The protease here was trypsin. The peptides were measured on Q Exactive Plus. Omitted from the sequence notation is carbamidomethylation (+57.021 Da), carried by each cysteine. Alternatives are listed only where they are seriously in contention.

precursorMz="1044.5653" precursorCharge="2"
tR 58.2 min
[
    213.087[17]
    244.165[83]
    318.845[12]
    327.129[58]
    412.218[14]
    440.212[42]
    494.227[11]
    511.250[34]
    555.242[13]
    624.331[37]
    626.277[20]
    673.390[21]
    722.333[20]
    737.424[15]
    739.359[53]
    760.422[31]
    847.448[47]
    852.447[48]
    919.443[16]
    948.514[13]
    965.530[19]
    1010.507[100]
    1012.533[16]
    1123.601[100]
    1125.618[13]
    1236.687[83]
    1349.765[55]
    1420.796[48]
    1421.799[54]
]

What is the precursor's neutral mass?
Applying (m/z − 1.00728) × 2 yields 2087.116 Da.

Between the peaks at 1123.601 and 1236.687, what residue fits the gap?
They sit 113.086 apart, and that matches leucine or isoleucine (L/I) (residue mass 113.084).

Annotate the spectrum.
1010.507 y10+; 1123.601 y11+; 244.165 y2+; 1236.687 y12+; 327.129 int(PDN); 1349.765 y13+; 1421.799 y14+ M+1; 739.359 b7+; 852.447 b8+; 1420.796 y14+; 847.448 y9+; 440.212 int(PDNL); 624.331 int(PDNLAL); 511.250 int(PDNLA); 760.422 y8+; 673.390 y7+; 722.333 b7-NH3+; 965.530 b9+; 213.087 int(DP); 555.242 b5+; 948.514 b9-NH3+

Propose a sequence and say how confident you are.
IDPDNLALLLYSSGTTGLPK [near certain, 99%]

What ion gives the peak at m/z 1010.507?
m/z 1010.507 is y10+: the last 10 residues (YSSGTTGLPK), charge 1+.

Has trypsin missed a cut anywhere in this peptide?
There are none.

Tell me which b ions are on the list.
b5, b7, b8 and b9.

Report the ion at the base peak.
At m/z 1010.507: y10+, corresponding to the last 10 residues (YSSGTTGLPK), charge 1+.